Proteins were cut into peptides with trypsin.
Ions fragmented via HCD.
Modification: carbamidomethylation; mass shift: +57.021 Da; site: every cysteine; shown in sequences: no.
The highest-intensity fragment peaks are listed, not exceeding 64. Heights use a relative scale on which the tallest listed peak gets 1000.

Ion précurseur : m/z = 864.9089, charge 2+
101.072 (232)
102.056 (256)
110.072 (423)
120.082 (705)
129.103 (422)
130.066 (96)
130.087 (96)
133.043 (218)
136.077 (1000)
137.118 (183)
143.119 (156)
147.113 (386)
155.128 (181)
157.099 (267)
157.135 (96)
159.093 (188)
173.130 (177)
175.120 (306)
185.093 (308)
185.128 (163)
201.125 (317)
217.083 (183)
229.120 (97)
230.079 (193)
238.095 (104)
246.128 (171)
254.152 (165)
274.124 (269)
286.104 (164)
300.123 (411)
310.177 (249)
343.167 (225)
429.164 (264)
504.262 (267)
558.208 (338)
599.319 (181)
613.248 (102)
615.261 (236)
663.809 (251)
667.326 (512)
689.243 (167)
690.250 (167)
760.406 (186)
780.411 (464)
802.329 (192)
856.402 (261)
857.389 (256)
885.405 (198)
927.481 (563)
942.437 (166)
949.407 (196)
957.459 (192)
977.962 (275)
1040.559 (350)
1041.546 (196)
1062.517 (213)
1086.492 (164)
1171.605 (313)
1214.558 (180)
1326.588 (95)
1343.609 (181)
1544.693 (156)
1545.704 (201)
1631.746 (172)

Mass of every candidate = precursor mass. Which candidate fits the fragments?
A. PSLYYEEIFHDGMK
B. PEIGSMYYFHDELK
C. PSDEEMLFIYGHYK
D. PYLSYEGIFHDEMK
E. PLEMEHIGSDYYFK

Choose C, PSDEEMLFIYGHYK. b and y ions that find a matching peak: 4 for A, 3 for B, 17 for C, 2 for D and 2 for E.

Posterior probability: 99%
Matched peaks:
mz,ion
102.056,imm(E)
110.072,imm(H)
120.082,imm(F)
129.103,y(1)-H2O+
130.087,y(1)-NH3+
136.077,imm(Y)
147.113,y(1)+
157.099,a(2)+
185.093,b(2)+
300.123,b(3)+
310.177,y(2)+
429.164,b(4)+
504.262,y(4)+
558.208,b(5)+
667.326,y(5)+
689.243,b(6)+
780.411,y(6)+
802.329,b(7)+
856.402,prec-NH3++
927.481,y(7)+
949.407,b(8)+
1040.559,y(8)+
1171.605,y(9)+
1544.693,y(12)+
1545.704,y(12)+ isotope
1631.746,y(13)+